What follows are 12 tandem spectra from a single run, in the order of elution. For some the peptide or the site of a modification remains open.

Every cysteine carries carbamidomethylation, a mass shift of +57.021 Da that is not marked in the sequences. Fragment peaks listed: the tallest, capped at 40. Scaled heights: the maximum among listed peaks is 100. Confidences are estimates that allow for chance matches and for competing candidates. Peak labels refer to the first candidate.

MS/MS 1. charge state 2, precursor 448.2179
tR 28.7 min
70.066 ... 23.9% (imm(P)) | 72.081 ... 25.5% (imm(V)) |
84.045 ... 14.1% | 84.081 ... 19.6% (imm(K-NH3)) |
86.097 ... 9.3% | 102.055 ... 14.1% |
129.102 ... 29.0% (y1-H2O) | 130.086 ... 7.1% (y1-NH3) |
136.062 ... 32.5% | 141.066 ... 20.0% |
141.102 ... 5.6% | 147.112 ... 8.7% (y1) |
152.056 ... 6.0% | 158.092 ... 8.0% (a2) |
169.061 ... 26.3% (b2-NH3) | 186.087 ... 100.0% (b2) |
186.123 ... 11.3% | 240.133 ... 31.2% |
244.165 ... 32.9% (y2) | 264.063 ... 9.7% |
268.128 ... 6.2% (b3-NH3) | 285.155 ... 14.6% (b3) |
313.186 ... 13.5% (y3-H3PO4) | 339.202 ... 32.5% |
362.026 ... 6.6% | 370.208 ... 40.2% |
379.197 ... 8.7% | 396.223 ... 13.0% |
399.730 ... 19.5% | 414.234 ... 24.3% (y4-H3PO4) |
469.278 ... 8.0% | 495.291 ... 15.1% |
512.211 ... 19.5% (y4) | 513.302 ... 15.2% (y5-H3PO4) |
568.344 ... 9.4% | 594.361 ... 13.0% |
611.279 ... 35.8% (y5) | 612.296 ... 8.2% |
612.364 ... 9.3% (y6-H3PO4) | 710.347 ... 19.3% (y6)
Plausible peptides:
* ANVVTS[Phospho]PK, probability 98%

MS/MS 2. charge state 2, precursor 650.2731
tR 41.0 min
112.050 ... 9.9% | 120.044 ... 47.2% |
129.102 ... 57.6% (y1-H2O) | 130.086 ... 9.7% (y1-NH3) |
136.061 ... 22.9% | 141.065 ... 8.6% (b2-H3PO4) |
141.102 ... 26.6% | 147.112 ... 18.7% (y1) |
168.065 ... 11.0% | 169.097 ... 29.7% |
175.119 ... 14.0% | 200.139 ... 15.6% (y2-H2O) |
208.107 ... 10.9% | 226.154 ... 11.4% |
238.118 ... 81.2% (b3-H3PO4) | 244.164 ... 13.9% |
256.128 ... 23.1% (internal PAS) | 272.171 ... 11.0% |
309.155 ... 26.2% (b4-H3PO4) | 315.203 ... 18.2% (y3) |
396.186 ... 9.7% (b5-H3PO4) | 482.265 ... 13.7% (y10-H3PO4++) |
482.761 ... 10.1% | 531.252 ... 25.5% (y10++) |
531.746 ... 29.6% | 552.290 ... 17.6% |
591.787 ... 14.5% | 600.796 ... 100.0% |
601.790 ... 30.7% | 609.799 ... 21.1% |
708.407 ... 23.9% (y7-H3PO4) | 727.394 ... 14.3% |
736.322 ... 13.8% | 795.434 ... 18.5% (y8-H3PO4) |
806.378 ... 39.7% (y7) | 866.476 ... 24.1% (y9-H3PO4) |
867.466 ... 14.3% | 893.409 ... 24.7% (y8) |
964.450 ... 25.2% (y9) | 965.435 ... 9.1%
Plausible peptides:
* S[Phospho]APASPVQS[Phospho]PAK, probability 99%

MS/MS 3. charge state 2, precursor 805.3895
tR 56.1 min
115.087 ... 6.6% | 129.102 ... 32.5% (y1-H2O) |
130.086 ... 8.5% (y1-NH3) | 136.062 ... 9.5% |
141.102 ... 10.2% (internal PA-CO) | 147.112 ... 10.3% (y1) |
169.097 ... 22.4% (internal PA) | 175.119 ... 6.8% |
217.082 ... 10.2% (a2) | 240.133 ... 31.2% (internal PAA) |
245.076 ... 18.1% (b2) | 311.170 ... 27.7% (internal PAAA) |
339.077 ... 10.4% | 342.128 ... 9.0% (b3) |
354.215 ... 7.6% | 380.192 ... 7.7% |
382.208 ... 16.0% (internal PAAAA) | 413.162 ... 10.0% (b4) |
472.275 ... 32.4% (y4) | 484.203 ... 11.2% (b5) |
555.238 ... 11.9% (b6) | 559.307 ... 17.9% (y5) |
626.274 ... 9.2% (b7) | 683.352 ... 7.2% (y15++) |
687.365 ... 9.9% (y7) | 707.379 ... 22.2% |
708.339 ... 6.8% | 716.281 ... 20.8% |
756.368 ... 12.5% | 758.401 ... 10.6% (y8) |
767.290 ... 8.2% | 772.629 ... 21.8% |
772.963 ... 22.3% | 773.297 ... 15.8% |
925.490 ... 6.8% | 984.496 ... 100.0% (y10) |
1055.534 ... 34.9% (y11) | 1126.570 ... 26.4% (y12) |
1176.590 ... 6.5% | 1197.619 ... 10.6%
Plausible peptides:
* DEPAAAAPEAGASPVEK, probability 99%

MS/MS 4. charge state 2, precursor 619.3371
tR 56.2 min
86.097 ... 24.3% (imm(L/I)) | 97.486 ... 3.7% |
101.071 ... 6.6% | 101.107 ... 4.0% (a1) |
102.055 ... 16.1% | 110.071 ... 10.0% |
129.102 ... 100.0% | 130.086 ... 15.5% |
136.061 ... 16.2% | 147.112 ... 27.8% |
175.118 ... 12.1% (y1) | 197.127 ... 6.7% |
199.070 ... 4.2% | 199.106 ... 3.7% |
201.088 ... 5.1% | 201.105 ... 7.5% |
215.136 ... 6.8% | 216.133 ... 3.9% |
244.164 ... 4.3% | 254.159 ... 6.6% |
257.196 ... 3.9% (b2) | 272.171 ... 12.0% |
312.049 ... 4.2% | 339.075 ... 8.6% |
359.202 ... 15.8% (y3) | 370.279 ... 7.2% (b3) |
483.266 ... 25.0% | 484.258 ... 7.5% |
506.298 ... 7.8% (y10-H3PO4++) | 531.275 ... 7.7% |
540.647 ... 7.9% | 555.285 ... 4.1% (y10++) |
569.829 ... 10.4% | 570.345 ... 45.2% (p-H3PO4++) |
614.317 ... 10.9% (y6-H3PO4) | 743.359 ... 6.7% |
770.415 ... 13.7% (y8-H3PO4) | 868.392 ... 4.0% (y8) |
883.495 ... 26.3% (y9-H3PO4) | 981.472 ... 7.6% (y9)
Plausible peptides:
* KKLGVSVS[Phospho]PSR, probability 70%
* KKLGVS[Phospho]VSPSR, probability 30%
Same sequence; the site is what is uncertain.

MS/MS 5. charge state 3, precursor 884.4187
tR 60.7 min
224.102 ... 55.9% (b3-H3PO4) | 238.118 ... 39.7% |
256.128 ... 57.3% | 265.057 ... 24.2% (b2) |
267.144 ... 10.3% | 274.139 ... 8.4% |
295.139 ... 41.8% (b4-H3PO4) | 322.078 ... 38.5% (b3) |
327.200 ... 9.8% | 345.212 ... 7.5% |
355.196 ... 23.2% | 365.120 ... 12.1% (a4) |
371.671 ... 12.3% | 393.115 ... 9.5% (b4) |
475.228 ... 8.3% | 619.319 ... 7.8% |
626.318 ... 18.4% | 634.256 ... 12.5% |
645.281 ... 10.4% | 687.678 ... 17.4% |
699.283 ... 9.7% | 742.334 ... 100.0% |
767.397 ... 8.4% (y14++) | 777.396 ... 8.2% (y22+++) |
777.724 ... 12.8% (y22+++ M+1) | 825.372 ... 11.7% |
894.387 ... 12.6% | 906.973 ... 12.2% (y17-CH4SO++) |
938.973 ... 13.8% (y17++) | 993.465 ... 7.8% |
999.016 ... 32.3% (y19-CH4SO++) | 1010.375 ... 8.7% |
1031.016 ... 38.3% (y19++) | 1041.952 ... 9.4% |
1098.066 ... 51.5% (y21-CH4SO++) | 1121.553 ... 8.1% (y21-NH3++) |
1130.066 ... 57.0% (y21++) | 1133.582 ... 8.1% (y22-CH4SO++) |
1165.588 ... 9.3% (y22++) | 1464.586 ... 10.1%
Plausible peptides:
* S[Phospho]PGAPTPSPM[Oxidation]VAQGTQTPHRPSTPR, probability 90%

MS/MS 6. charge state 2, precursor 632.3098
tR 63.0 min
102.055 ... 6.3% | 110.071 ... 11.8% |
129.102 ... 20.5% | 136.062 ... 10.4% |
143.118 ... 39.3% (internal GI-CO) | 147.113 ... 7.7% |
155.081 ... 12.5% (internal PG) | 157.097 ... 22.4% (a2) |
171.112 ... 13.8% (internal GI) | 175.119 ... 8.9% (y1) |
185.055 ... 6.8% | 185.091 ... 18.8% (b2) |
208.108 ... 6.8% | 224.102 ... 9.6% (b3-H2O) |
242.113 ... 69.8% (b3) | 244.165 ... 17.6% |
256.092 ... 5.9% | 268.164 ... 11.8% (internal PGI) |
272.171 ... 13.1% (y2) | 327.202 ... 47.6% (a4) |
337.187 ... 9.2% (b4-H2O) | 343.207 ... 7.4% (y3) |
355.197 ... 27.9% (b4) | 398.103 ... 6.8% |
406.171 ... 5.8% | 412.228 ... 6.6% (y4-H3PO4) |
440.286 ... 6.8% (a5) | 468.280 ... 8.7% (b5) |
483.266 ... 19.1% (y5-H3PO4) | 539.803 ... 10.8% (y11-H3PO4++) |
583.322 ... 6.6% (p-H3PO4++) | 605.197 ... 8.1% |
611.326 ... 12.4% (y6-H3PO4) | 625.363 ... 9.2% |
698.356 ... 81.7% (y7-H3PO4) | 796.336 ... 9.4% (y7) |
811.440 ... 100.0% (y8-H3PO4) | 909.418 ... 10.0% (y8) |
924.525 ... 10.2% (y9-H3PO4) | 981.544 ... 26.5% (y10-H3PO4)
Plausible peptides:
* SPGIISQAS[Phospho]APR, probability 99%

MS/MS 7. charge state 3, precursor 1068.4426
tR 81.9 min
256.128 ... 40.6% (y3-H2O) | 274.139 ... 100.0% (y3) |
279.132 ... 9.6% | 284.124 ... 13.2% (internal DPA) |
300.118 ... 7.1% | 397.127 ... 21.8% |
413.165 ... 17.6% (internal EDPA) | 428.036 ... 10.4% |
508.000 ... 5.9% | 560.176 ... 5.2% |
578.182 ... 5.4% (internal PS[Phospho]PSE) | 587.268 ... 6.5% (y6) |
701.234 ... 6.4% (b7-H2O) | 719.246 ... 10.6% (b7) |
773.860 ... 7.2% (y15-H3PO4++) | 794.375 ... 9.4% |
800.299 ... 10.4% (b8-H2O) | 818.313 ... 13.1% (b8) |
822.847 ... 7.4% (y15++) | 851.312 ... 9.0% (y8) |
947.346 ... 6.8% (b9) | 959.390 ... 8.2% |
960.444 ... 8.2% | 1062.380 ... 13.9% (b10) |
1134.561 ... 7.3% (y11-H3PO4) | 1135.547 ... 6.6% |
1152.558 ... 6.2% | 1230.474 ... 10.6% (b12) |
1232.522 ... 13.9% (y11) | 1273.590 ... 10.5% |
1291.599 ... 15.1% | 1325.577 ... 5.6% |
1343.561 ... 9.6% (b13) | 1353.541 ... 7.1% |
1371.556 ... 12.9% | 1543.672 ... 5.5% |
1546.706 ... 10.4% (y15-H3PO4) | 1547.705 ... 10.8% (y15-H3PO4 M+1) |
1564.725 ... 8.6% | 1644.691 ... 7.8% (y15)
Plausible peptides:
* DGSSEDQVEDPALSEPGEEPQRPS[Phospho]PSEPGT, probability 85%

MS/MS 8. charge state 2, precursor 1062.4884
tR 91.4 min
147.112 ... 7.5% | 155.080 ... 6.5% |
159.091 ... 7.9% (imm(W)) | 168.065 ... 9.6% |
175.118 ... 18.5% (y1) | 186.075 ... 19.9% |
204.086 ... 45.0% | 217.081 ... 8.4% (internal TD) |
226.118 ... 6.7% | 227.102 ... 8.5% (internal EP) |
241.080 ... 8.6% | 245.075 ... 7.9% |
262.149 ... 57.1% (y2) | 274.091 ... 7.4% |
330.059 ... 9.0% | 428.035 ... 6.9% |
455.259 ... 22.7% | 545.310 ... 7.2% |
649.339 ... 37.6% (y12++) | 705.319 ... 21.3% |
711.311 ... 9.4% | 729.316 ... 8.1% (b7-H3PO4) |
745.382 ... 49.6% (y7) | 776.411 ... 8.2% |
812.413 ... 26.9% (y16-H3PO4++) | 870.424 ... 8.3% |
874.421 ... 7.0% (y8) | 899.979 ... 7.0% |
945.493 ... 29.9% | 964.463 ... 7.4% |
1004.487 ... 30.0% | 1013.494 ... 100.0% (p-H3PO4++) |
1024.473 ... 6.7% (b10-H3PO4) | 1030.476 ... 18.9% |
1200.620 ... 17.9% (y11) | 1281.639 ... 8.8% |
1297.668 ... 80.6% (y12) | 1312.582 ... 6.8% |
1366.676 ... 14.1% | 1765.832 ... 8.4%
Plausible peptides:
* WTDGSLS[Phospho]PPTKEPLASDSR, probability 95%

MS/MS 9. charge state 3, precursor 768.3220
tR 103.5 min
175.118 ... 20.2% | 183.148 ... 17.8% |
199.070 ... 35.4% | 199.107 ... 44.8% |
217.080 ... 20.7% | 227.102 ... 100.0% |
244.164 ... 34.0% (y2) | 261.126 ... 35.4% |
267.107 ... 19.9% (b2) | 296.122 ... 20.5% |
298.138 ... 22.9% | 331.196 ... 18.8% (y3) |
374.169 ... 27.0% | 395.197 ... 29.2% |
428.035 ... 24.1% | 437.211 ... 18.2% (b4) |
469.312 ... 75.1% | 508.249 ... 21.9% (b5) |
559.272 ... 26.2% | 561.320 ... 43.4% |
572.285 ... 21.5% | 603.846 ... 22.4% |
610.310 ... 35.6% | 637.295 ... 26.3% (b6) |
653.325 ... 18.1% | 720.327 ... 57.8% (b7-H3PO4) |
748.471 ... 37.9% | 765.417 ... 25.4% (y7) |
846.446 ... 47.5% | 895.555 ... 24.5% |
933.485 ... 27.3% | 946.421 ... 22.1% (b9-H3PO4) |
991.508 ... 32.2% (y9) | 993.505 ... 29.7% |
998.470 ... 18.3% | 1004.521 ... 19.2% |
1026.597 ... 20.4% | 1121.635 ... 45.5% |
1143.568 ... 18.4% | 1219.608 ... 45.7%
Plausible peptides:
* HEGLAET[Phospho]PETS[Phospho]PESLSFSPK, probability 85%
* HEGLAET[Phospho]PET[Phospho]SPESLSFSPK, probability 10%
Same sequence; the site is what is uncertain.

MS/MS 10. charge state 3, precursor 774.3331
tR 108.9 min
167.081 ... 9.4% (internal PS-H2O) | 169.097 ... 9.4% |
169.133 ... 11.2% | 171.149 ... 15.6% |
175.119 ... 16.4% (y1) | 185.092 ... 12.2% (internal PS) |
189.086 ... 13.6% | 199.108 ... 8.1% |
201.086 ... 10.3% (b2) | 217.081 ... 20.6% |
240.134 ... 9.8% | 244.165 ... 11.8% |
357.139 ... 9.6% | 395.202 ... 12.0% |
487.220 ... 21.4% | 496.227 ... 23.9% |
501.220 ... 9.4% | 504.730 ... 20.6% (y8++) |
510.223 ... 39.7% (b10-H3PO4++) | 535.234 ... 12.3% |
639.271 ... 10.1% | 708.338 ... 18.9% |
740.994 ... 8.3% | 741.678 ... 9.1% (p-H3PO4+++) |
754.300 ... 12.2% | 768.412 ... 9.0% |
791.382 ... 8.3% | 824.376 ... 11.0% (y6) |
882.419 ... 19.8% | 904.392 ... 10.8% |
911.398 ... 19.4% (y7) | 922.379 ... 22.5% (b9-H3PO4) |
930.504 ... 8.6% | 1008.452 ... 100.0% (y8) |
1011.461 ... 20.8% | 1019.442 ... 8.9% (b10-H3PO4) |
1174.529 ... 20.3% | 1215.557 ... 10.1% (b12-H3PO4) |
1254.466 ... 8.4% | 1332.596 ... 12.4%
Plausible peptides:
* EAEAHSDLS[Phospho]PPVPSFNCEVR, probability 75%
* EAEAHS[Phospho]DLSPPVPSFNCEVR, probability 10%
Same sequence; the site is what is uncertain.

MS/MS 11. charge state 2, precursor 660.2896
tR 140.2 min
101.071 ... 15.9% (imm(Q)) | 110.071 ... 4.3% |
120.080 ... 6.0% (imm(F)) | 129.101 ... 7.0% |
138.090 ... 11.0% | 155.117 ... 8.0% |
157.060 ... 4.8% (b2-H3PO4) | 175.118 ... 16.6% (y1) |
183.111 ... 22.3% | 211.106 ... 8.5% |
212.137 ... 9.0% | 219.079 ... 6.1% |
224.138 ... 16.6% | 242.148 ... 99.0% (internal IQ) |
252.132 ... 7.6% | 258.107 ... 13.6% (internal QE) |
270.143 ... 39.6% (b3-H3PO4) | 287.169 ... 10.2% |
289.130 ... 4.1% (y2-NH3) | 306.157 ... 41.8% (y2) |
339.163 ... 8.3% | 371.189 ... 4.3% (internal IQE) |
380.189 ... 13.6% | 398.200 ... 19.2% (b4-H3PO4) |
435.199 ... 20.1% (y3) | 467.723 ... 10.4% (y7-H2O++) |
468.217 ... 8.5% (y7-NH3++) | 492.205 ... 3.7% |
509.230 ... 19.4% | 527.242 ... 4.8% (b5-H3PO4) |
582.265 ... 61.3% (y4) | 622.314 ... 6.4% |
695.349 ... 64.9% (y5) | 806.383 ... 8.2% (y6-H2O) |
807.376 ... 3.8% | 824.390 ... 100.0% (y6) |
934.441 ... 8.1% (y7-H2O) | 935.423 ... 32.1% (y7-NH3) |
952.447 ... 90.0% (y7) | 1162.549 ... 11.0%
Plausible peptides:
* SS[Phospho]IQELFEMR, probability 75%
* S[Phospho]SIQELFEMR, probability 20%
Same sequence; the site is what is uncertain.

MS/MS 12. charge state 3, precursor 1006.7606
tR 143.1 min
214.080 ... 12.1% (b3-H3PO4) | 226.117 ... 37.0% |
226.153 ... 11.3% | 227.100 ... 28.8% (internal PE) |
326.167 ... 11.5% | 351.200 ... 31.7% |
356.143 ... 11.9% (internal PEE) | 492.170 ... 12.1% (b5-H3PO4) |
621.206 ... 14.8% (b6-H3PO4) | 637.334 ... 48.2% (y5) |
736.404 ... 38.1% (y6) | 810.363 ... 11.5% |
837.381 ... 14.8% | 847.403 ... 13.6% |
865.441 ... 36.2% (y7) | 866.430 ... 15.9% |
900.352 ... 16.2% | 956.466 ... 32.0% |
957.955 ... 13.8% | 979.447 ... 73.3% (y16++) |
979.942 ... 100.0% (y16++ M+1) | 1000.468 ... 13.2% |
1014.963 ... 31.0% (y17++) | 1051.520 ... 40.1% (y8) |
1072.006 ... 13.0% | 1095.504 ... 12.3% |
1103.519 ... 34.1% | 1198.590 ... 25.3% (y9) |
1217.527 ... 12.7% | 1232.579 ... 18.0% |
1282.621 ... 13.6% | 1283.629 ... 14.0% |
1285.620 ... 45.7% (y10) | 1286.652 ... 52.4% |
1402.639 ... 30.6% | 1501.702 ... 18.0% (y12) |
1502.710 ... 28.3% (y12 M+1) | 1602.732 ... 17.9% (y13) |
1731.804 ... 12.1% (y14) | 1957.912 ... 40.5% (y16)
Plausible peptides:
* SGS[Phospho]YDEASLAPEETTDSFWEVGNYKR, probability 55%
* S[Phospho]GSYDEASLAPEETTDSFWEVGNYKR, probability 30%
* SGSYDEAS[Phospho]LAPEETTDSFWEVGNYKR, probability 10%
Same sequence; the site is what is uncertain.

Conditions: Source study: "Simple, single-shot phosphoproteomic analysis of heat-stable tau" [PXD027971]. The study covers Macaca mulatta and Rattus norvegicus. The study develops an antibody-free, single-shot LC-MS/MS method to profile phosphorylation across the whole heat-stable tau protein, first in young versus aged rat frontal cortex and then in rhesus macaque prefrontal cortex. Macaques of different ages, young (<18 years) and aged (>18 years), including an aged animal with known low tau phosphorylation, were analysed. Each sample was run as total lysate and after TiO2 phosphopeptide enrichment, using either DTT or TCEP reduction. Sample conditions: material: dorsolateral prefrontal cortex; time: 25.3 years of age; age group: aged; extract: heat-stable fraction, TiO2 phosphopeptide enrichment. For digestion, trypsin was used. Note that the instrument was Q Exactive.